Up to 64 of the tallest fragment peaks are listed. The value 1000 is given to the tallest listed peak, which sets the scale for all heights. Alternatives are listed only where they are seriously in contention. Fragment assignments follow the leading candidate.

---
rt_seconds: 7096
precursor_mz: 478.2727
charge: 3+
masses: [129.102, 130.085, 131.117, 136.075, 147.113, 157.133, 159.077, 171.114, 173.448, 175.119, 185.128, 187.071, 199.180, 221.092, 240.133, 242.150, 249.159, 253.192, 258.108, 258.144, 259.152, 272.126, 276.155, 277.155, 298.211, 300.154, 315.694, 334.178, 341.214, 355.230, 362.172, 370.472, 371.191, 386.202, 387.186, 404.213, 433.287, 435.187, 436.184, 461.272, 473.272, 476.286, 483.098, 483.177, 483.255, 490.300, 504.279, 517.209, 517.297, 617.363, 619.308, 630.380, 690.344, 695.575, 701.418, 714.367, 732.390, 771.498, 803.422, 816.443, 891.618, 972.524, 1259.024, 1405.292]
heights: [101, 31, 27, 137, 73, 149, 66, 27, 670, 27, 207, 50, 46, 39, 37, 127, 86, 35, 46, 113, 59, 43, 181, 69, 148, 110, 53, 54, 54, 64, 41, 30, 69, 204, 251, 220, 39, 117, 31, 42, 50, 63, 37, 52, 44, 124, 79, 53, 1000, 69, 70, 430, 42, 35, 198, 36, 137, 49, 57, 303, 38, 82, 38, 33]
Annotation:
147.113	y1 +K
276.155	y2 +E
404.213	y3 +Q
517.297	y4 +I
259.152	y4²⁺
630.380	y5 +L
315.694	y5²⁺
701.418	y6 +A
816.443	y7 +D
972.524	y9 +GV
185.128	b2 +IA
298.211	b3 +L
461.272	b4 +Y
617.363	b6 +GV
732.390	b7 +D
803.422	b8 +A
129.102	y1-H2O
130.085	y1-NH3
258.144	y2-H2O
386.202	y3-H2O
387.186	y3-NH3
157.133	a2
159.077	DA-CO internal
187.071	DA internal
221.092	YG internal
242.150	IQ internal
249.159	LY-CO internal
258.108	QE internal
277.155	LY internal
300.154	DAL internal
334.178	LYG internal
355.230	LIQ internal
371.191	IQE internal
435.187	YGVD internal
136.075	imm Y
Best hit: IALYGVDALIQEK (99%)
PTMs: none
Share of listed intensity explained: 73%
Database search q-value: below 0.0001
Neutral mass: 1431.796 Da
Residues whose order the peaks leave open: I1-A2, G5-V6

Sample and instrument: Anaerobic cultures treated 4 h with 50 µM urolithin M6 or DMSO; cells pelleted, PBS-washed, sonicated in Tris/NaCl lysis buffer with protease inhibitors; soluble proteins analysed by untargeted LC-MS/MS on an Orbitrap Fusion. The sample: material: cell lysate; treatment: vehicle (DMSO); time: 4 h. The peptides come from proteins digested with trypsin. These spectra were measured on Orbitrap Fusion.